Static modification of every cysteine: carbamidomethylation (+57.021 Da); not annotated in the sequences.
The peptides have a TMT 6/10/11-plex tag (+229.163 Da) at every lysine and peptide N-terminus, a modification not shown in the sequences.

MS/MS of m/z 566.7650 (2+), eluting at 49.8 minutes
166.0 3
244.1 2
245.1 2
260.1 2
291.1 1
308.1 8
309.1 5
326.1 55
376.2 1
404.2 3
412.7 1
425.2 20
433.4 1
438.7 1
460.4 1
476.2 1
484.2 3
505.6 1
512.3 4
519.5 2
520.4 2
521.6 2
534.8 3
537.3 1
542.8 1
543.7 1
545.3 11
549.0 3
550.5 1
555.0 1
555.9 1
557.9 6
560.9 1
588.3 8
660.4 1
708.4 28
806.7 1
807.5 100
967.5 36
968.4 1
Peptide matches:
1. SDIYVCM[+15.9949] | 99%
Mods: oxidation on M7
Chemical formula: C45[13C]4H78N9[15N]O16S2
Precursor mass error: +1.0 ppm
Cleavages seen: 4 of 6
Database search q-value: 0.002
Peak labels: 166.0 -> y1, 308.1 -> y2-H2O, 326.1 -> y2, 404.2 -> a2, 425.2 -> y3, 545.3 -> b3, 557.9 -> p-H2O^2, 588.3 -> y4, 708.4 -> b4, 807.5 -> b5, 967.5 -> b6, 968.4 -> b6 M+1

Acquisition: The biological source of the sample is Homo sapiens. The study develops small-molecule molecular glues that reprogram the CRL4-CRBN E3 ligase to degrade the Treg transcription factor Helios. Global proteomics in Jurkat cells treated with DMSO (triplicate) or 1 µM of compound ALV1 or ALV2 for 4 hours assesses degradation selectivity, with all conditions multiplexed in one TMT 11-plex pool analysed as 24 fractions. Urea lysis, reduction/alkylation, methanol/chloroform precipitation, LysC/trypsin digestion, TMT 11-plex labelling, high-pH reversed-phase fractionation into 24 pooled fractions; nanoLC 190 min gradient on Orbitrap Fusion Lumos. Sample conditions: run type: fraction series; strain: Jurkat; material: cells; health: T-cell acute lymphoblastic leukemia cell line; time: 4 hours; tmt channels: vehicle (DMSO) x3, ALV1 1 µM, ALV2 1 µM; fraction: 7. The digesting enzyme was trypsin. Instrument and fragmentation method: Orbitrap Fusion Lumos, CID. Low-resolution MS/MS; allow 0.5 m/z on fragment masses.